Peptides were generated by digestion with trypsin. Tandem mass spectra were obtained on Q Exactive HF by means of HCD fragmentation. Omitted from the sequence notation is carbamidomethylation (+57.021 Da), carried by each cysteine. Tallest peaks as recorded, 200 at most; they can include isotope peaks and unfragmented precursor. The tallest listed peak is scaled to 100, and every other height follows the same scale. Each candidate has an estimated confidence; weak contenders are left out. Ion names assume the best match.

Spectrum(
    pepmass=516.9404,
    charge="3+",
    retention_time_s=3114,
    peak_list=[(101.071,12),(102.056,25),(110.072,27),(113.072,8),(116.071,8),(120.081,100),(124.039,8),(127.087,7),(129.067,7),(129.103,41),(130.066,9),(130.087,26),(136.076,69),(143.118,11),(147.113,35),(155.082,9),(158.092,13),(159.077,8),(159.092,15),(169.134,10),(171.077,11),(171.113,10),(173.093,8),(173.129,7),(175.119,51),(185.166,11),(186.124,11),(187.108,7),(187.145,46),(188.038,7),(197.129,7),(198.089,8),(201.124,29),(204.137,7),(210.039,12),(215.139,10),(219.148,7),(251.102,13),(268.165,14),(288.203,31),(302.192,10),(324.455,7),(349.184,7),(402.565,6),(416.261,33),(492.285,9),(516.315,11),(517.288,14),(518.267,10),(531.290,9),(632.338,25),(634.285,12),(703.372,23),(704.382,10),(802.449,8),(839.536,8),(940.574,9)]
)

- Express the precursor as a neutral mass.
  The value is 1547.799 Da, the product of (m/z − 1.00728) and 3.

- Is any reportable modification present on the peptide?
  Yes. Modification(s): oxidation on M2.

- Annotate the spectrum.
  imm. Q (101.071), y1-NH3 (158.092), y1 (175.119), y4 (416.261), y5 (531.290), y6 (632.338), b6 (634.285), y7 (703.372), y7 M+1 (704.382), y8 (802.449)

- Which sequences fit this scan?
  {"GM[+15.9949]QSTLLVATDVAAR": "almost certain"}

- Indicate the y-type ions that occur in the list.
  y1, y4, y5, y6, y7 and y8.

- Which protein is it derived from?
  Helicase C-terminal domain-containing protein (PTTT1_LOCUS5046, A0A8J9X348), residues 129 to 143.

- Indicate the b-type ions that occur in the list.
  b6.